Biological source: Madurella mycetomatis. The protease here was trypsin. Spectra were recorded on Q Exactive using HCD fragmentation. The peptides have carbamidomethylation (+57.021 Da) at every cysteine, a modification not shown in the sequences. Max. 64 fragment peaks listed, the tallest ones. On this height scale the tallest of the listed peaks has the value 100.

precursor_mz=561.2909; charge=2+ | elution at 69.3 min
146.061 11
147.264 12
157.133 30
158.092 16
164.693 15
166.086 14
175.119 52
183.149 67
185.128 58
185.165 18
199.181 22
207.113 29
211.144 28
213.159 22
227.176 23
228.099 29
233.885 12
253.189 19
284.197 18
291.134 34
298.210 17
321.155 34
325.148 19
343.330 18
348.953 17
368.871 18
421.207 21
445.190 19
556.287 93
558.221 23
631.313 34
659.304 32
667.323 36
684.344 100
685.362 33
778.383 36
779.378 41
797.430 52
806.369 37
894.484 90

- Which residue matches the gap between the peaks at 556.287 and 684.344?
  The observed gap, 128.057, agrees with the residue mass of glutamine (Q), 128.059.

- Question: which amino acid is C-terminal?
  The residue is arginine (R).

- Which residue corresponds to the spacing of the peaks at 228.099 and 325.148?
  Between the peaks lies a gap of 97.049, matching proline (P), for which the residue mass is 97.053.

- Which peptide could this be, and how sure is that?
  (ac)-ANPLQFAYR - 99%

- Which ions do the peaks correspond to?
  - y1, 175.119
- y4, 556.287
- y5, 684.344
- y6, 797.430
- y7, 894.484
- b2, 228.099
- b3, 325.148
- y1-NH3, 158.092
- y2-NH3, 321.155
- y5-NH3, 667.323
- b4-NH3, 421.207
- int PL-CO, 183.149
- int PL, 211.144